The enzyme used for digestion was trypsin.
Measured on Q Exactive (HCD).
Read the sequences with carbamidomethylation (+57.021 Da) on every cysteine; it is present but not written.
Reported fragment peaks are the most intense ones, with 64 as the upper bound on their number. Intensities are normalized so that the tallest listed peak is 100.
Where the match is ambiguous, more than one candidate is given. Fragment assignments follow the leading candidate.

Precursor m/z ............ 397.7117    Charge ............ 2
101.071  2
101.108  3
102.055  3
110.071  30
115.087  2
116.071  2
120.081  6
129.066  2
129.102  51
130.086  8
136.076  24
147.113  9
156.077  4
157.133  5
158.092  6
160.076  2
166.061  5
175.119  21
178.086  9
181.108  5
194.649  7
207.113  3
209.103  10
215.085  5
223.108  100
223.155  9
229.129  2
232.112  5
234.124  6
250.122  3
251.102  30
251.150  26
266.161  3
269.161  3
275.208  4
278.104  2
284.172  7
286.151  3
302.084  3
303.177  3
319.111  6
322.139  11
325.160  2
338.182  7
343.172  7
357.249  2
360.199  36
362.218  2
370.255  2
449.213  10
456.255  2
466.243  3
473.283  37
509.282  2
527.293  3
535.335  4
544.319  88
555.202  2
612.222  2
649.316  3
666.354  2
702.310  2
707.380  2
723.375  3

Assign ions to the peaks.
y(1)	175.119
y(3)	303.177
y(4)	360.199
y(5)	473.283
y(6)	544.319
y(7)	707.380
b(2)	251.102
b(3)	322.139
y(1)-NH3	158.092
y(2)-NH3	229.129
y(3)-NH3	286.151
y(4)-NH3	343.172
y(5)-NH3	456.255
y(6)-NH3	527.293
a(2)	223.108
int GA-CO	101.071
int GA	129.066
immonium Y	136.076

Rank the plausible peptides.
SYALGGAR - 99%

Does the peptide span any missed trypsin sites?
None.